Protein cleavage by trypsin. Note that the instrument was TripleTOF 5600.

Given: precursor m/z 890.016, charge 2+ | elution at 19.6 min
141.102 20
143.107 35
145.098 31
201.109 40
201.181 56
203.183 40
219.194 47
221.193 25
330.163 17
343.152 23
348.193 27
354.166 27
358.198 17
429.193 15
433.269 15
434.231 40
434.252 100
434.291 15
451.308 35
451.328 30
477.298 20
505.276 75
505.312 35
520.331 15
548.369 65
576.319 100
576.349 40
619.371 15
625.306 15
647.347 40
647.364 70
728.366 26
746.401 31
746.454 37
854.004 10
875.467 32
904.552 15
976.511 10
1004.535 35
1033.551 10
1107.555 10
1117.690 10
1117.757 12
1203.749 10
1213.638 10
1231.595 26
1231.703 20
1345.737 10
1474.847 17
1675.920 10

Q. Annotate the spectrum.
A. 451.308 [y(1) +K(itraq8)], 548.369 [y(2) +P], 904.552 [y(5) +ELN], 1345.737 [y(10)], 434.252 [b(1) +(itraq8)-E], 576.319 [b(3) +AA], 647.364 [b(4) +A], 875.467 [b(6) +VE], 1004.535 [b(7) +E], 434.291 [y(1)-NH3], 1213.638 [b(9)-H2O], 477.298 [a(2)], 619.371 [a(4)], 429.193 [int. AVEE]

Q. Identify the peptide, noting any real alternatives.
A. (itraq8)-EAAAVEELNPK(itraq8) - firm, 99%

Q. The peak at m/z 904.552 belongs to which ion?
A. The ion observed at m/z 904.552 is y(5). It represents the last 5 residues (ELNPK), charge 1+.